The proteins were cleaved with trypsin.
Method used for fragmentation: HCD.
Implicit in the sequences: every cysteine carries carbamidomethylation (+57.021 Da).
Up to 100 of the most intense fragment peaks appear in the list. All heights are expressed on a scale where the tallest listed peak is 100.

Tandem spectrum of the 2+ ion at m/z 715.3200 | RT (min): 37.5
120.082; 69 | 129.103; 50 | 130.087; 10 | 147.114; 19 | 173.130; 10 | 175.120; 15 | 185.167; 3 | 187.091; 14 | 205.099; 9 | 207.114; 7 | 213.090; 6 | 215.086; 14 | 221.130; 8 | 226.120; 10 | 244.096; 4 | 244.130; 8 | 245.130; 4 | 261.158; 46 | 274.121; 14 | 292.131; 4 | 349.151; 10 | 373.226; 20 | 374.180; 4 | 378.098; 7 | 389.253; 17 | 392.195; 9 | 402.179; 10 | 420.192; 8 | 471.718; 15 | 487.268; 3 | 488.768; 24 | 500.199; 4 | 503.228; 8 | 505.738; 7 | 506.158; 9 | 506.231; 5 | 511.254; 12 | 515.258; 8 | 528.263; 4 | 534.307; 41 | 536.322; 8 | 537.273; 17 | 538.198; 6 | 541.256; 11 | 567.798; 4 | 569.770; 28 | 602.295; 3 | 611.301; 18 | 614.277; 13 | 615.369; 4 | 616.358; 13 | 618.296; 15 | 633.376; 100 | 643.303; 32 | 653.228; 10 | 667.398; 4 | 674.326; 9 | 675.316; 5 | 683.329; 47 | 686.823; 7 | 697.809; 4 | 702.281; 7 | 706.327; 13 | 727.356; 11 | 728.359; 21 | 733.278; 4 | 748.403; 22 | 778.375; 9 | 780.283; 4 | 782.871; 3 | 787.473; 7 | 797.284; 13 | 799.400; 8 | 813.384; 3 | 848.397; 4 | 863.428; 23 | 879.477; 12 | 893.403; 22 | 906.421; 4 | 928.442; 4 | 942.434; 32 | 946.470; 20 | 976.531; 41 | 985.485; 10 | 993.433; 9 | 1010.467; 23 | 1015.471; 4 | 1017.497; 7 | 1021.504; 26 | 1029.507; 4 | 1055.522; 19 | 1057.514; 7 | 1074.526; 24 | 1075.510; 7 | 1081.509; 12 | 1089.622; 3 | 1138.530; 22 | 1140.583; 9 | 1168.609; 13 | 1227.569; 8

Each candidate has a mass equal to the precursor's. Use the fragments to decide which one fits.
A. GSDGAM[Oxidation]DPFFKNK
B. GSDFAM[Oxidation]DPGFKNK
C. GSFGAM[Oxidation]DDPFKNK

GSFGAM[Oxidation]DDPFKNK, candidate C.

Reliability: highly likely
Labelled peaks: 120.082 (imm F), 129.103 (y1-H2O), 130.087 (y1-NH3), 147.114 (y1), 244.130 (y2-NH3), 261.158 (y2), 274.121 (b3-H2O), 292.131 (b3), 349.151 (b4), 373.226 (PFK internal), 378.098 (M[Oxidation]DD internal), 389.253 (y3), 392.195 (a5), 402.179 (b5-H2O), 420.192 (b5), 487.268 (PFKN internal), 503.228 (b6-CH4SO), 505.738 (y8²⁺), 536.322 (y4), 541.256 (y9²⁺), 569.770 (y10²⁺), 611.301 (y11-CH4SO²⁺), 633.376 (y5), 643.303 (y11²⁺), 683.329 (p-CH4SO²⁺), 686.823 (y12²⁺), 706.327 (p-H2O²⁺), 748.403 (y6), 797.284 (b8), 863.428 (y7), 946.470 (y8-CH4SO), 993.433 (y8-NH3), 1010.467 (y8), 1074.526 (y10-CH4SO), 1081.509 (y9), 1138.530 (y10)